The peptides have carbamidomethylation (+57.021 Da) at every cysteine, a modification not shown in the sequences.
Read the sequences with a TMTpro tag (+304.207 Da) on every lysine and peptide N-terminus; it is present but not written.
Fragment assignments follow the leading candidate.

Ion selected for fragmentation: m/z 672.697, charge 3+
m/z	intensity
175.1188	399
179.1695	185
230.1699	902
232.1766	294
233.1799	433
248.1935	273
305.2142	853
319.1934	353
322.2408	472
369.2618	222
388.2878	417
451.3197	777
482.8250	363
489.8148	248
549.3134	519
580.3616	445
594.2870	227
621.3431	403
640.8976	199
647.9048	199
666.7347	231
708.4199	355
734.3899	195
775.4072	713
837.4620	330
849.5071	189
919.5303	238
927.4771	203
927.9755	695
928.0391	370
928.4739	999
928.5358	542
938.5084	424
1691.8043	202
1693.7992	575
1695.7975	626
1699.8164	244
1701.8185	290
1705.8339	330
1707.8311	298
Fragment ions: 175.1188 y1, 305.2142 cleaved tag, 549.3134 y4, 594.2870 b2, 621.3431 b6 2+, 734.3899 b8 2+, 775.4072 y6
Interpretation: CEASGKPEVQFR - 90%
Elemental formula: C75[13C]14H144N20[15N]4O26S | Theoretical neutral mass: 2015.0755 Da | Cleavages seen: 4 of 11 | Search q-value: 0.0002 | Protein match: Neural cell adhesion molecule L1 (L1CAM, P32004) | Residues: 57-68 | Organism: Homo sapiens | Measured neutral mass: 2015.069 Da | Order not fixed by the main ion series: C1-E2, A3-K6, P7-E8, V9-F11

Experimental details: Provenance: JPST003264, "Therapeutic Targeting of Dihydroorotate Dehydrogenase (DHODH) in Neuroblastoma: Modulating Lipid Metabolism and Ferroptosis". The biological source of the sample is Homo sapiens. Recorded for this sample: strain: SK-N-BE(2)C; material: cells; medium: DMEM with 10% fetal bovine serum; mixed conditions: Regorafenib vs DMSO vehicle, DHODH shRNA knockdown vs LacZ control; fraction: fraction 7. Digestion: trypsin. Measured on Orbitrap Fusion Lumos (HCD).